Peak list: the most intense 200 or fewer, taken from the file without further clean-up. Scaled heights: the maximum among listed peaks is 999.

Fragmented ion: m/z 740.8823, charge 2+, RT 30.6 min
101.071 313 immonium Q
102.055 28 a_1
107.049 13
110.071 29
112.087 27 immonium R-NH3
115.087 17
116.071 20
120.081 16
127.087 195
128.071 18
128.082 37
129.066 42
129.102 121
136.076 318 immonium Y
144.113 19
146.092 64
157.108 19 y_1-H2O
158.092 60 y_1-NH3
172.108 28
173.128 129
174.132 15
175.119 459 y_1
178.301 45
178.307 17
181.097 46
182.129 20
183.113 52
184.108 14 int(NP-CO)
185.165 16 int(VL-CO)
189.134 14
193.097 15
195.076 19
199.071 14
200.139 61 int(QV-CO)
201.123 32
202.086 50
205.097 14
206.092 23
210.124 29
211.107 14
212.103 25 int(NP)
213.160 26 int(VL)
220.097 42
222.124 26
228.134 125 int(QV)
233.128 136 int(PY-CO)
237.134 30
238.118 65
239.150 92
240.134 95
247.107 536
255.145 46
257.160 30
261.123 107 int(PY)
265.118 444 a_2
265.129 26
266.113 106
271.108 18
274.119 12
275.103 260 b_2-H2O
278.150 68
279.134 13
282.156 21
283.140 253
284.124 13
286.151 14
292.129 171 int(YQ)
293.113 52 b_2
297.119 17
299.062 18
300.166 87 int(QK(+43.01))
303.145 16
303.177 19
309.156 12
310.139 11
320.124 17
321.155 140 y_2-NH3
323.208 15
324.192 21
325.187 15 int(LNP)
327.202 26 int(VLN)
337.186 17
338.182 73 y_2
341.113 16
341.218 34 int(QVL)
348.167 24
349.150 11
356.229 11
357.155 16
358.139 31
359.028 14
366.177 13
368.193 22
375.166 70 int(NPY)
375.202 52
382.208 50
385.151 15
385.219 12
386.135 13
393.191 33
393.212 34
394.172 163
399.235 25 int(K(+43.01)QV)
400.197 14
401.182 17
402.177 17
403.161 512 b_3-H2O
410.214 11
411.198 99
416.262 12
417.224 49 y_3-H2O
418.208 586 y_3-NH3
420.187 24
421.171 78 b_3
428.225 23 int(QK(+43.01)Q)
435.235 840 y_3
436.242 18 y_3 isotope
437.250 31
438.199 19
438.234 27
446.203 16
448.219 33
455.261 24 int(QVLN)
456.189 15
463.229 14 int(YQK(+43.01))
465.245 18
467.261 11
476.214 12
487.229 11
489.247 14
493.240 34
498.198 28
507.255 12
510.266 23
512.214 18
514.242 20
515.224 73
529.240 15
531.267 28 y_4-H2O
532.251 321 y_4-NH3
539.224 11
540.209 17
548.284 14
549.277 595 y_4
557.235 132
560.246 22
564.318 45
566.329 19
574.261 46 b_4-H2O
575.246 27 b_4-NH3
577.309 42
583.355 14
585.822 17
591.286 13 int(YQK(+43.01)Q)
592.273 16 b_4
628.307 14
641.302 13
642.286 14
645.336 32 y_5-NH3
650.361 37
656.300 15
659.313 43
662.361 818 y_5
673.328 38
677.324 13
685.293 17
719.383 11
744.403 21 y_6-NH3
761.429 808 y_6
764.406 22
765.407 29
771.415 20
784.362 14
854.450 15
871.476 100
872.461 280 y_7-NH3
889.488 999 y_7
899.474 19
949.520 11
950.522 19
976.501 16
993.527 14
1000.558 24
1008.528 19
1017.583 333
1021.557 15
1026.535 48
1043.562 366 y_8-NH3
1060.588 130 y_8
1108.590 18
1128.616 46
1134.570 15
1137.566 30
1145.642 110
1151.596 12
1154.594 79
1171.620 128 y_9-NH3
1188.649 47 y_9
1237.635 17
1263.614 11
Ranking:
* EYQK(+43.01)QVLNPYR, probability 0.90
Monoisotopic mass: 1479.7470 Da; Matched intensity: 64%; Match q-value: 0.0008; From protein: NADH dehydrogenase [ubiquinone] 1 beta subcomplex subunit 4 (O3P69_009113, A0AAW0SHH5); Residues: 24-34; Taxon: Scylla paramamosain; Measured neutral mass: 1479.750 Da

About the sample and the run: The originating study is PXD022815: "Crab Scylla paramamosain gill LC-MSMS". Sample from Scylla paramamosain. Protease used: trypsin. The peptide ions were fragmented by HCD; the mass spectrometer was Orbitrap Fusion Lumos.